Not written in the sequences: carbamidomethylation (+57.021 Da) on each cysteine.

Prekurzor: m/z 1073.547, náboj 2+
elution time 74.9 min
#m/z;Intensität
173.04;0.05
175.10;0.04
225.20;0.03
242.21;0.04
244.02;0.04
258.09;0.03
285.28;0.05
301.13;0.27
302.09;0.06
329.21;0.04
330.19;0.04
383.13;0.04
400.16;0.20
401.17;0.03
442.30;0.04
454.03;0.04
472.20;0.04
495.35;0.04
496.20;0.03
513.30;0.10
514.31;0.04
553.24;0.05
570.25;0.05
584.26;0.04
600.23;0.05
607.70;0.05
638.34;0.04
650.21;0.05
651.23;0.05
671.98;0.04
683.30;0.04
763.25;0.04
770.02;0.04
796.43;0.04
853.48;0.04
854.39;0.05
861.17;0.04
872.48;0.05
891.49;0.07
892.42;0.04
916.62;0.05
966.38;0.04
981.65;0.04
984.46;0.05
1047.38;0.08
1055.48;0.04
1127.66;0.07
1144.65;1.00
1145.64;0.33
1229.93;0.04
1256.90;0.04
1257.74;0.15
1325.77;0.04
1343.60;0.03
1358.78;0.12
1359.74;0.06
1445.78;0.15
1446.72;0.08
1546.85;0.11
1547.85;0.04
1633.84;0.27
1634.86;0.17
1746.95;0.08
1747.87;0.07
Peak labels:
175.10,y1 +R
329.21,y3 +D(-18.01)G
650.21,y6 +SFS
891.49,y8 +QI
1144.65,y11 +PGV
1257.74,y12 +L
1358.78,y13 +T
1445.78,y14 +S
1546.85,y15 +T
1633.84,y16 +S
1746.95,y17 +I
173.04,b2 +DG
301.13,b3 +Q
400.16,b4 +V
513.30,b5 +I
600.23,b6 +S
1127.66,y11-NH3
383.13,b4-NH3
495.35,b5-H2O
683.30,b7-H2O
872.48,b9-NH3
984.46,b10-H2O
401.17,b4 isotope
514.31,b5 isotope
892.42,y8 isotope
1145.64,y11 isotope
1359.74,y13 isotope
1446.72,y14 isotope
1547.85,y15 isotope
1634.86,y16 isotope
1747.87,y17 isotope
Match: DGQVISTSTLPGVQISFSD(-18.01)GR - 75% / DGQVISTSTLPGVQIS(-18.01)FSDGR - 5% / DGQVISTSTLPGVQISFS(-18.01)DGR - 5%
Protein: Titin (TTN, Q8WZ42) | Protein positions: 42-62 | Neutral mass: 2145.079 Da

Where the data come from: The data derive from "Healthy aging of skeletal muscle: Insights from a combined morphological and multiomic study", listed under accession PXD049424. Origin (species): Homo sapiens. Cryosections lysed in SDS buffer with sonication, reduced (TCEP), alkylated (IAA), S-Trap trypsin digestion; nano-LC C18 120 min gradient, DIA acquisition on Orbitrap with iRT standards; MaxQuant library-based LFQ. Protease used: trypsin. The fragmentation method was HCD, and the measurements were made on Orbitrap Fusion Lumos. The fragment scans are low resolution (about ±0.5 m/z).